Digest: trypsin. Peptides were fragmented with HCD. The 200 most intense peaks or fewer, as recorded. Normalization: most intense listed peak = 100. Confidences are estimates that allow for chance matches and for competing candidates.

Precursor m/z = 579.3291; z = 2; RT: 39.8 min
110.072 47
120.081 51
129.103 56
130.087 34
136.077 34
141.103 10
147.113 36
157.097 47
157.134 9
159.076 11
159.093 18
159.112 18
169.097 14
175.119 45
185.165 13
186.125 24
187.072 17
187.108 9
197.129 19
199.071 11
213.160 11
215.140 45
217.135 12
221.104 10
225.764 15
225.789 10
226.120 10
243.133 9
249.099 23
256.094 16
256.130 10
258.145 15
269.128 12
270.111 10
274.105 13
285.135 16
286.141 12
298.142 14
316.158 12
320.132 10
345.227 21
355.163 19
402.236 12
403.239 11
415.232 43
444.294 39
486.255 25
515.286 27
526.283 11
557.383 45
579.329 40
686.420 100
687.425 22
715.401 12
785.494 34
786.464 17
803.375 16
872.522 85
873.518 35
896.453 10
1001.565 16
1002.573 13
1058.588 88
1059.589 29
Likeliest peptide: VGETVDIVGLR (near certain)
Modified residues: none
Chemical formula: C50H88N14O17
Monoisotopic mass: 1156.6452 Da
Mass error: -1.3 ppm
Backbone bonds with an ion: 8 of 10
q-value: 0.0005
Precursor neutral mass: 1156.644 Da
Order not fixed by the main ion series: T4-V5, G9-L10
Matched peaks: 129.103 = a2 | 157.097 = b2 | 175.119 = y1 | 258.145 = a3 | 345.227 = y3 | 444.294 = y4 | 486.255 = b5 | 557.383 = y5 | 579.329 = precursor++ | 872.522 = y8 | 873.518 = y8 isotope | 1001.565 = y9 | 1002.573 = y9 isotope | 1058.588 = y10 | 1059.589 = y10 isotope